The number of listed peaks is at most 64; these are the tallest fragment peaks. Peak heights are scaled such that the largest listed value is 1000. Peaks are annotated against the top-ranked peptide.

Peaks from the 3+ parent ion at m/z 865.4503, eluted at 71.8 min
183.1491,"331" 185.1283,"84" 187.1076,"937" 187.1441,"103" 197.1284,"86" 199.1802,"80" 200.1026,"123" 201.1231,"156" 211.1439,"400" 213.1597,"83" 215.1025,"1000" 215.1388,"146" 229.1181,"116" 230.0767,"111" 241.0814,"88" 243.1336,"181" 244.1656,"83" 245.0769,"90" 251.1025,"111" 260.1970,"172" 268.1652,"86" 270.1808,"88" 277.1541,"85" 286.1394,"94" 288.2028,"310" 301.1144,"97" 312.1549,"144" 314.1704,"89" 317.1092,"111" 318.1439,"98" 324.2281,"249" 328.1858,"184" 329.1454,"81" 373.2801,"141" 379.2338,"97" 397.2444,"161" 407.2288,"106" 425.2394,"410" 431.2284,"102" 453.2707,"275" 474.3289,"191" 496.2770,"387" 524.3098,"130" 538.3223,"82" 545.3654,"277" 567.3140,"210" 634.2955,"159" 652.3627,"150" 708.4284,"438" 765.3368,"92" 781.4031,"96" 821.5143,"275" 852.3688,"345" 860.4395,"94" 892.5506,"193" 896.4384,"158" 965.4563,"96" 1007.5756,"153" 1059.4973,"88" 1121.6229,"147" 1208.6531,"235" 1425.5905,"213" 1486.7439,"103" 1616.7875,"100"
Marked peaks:
| m/z | ion |
|---|---|
| 183.1491 | int. LP-CO |
| 185.1283 | int. AL |
| 187.1076 | a2 |
| 187.1441 | y3^2+ |
| 197.1284 | int. TL-H2O |
| 200.1026 | int. AQ |
| 211.1439 | int. LP |
| 213.1597 | int. VL |
| 215.1025 | b2 |
| 215.1388 | int. TL |
| 230.0767 | int. ND |
| 243.1336 | int. LE |
| 245.0769 | int. ED |
| 251.1025 | int. YS |
| 260.1970 | y2 |
| 277.1541 | int. LY |
| 301.1144 | int. NDA |
| 314.1704 | int. LEA |
| 317.1092 | int. SND |
| 324.2281 | int. LPL |
| 328.1858 | b3 |
| 329.1454 | int. EAQ |
| 373.2801 | y3 |
| 397.2444 | a4 |
| 407.2288 | b4-H2O |
| 425.2394 | b4 |
| 453.2707 | int. PLLE |
| 474.3289 | y4 |
| 524.3098 | int. PLLEA |
| 538.3223 | b5 |
| 545.3654 | y5 |
| 652.3627 | int. PLLEAQ |
| 708.4284 | y6 |
| 821.5143 | y7 |
| 892.5506 | y8 |
| 1007.5756 | y9 |
| 1121.6229 | y10 |
| 1208.6531 | y11 |
| 1486.7439 | y13 |
Match: DVLPLLEAQEDYSNDALYATLLK
ID confidence: confident, 99%
Modifications: none | Chemical formula: C117H184N26O40 | Calculated monoisotopic mass: 2593.3163 Da | Mass error: +4.9 ppm | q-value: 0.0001 | Protein: Glutamate--tRNA ligase (gltX, C7GBY0) | Species: Roseburia intestinalis | Measured neutral mass: 2593.329 Da

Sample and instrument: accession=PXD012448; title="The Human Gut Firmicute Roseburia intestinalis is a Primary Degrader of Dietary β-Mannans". The sample originates from Roseburia intestinalis L1-82. The study asks how the gut Firmicute Roseburia intestinalis degrades dietary β-mannans. Cultures grown on YCFA with glucose or acetylated galactoglucomannan (AcGGM) as sole carbon source were compared by label-free proteomics of gel-fractionated proteins. The digest was prepared with trypsin. Which instrument and fragmentation? Q Exactive and HCD.